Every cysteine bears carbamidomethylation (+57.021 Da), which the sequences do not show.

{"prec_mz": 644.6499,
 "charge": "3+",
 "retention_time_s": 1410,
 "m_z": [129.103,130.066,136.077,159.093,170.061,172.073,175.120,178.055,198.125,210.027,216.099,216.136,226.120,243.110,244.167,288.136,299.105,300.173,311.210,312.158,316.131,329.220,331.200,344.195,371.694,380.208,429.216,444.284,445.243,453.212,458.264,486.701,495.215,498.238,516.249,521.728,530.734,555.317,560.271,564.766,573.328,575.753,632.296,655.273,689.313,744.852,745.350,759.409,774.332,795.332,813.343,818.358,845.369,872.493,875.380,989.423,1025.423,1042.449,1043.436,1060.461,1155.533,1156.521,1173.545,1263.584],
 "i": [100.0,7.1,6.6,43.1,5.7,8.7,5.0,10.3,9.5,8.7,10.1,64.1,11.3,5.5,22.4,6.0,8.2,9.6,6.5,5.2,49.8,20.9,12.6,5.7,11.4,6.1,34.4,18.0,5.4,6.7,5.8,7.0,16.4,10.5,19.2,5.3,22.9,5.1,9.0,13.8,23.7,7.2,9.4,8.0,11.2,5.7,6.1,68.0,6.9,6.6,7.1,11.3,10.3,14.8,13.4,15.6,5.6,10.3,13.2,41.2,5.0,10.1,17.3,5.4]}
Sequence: TNKTDEEGNAIWELSKP
How sure: secure
Theoretical neutral mass: 1930.9272 Da; Precursor error: +0.3 ppm; Explained intensity: 71%; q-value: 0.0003; Peptide ends: one end was not made by the enzyme; Stretches of unproven order: T1-N2, K16-P17
Marked peaks: 244.167 -> y2 | 331.200 -> y3 | 444.284 -> y4 | 573.328 -> y5 | 759.409 -> y6 | 380.208 -> y6++ | 872.493 -> y7 | 216.099 -> b2 | 344.195 -> b3 | 445.243 -> b4 | 560.271 -> b5 | 689.313 -> b6 | 818.358 -> b7 | 875.380 -> b8 | 989.423 -> b9 | 495.215 -> b9++ | 1060.461 -> b10 | 530.734 -> b10++ | 1173.545 -> b11 | 555.317 -> y5-H2O | 371.694 -> y6-NH3++ | 486.701 -> b9-NH3++ | 1042.449 -> b10-H2O | 1043.436 -> b10-NH3 | 521.728 -> b10-H2O++ | 1155.533 -> b11-H2O | 1156.521 -> b11-NH3 | 172.073 -> int. GN | 198.125 -> int. SK-H2O | 216.136 -> int. SK | 243.110 -> int. GNA | 288.136 -> int. WE-CO | 300.173 -> int. IW | 311.210 -> int. LSK-H2O | 316.131 -> int. WE | 329.220 -> int. LSK | 429.216 -> int. IWE | 458.264 -> int. ELSK | 516.249 -> int. WELS | 159.093 -> imm W

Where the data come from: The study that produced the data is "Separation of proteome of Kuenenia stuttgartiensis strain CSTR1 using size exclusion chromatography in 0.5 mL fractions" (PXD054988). Sample: Candidatus Kuenenia stuttgartensis. The sample: run type: fraction series; strain: CSTR1; material: cell extract; extract: size exclusion fraction F3 (0.5 mL); fraction: F3. Enzymatic digestion was performed using trypsin. Fragmentation was carried out by HCD, with Orbitrap Fusion as the instrument.